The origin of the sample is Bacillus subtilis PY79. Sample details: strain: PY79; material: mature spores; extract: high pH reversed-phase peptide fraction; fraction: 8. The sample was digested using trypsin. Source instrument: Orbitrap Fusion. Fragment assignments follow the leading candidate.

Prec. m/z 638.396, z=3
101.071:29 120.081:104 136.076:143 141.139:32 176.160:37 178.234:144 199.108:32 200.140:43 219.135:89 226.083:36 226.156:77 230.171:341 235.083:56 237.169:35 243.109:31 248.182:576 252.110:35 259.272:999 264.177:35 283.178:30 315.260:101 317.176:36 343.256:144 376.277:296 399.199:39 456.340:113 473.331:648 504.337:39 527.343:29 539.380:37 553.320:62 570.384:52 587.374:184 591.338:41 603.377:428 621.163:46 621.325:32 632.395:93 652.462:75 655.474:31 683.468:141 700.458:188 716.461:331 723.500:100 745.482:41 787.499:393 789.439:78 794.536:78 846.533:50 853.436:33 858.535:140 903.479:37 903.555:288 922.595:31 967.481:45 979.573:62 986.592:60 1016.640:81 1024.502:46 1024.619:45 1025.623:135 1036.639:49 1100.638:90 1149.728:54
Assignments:
376.277 → y1
473.331 → y2
237.169 → y2^2+
587.374 → y3
700.458 → y4
343.256 → b1
456.340 → b2
603.377 → b3
716.461 → b4
787.499 → b5
858.535 → b6
986.592 → b7
1100.638 → b8
539.380 → b3-CH4SO
652.462 → b4-CH4SO
723.500 → b5-CH4SO
794.536 → b6-CH4SO
922.595 → b7-CH4SO
1036.639 → b8-CH4SO
1149.728 → b9-CH4SO
315.260 → a1
632.395 → precursor-H2O^3+
243.109 → internal QN
101.071 → Imm-Q
230.171 → tag ion
Proposed sequence: [TMT6plex]-ILM[Oxidation]LAAQNILNPK[TMT6plex]
Match probability: 99%
Next best: none
Modified residues: a TMT 6/10/11-plex tag on the N-terminus, oxidation on M3 and a TMT 6/10/11-plex tag on K13
Formula: C81[13C]8H155N19[15N]2O22S
Neutral mass: 1912.166 Da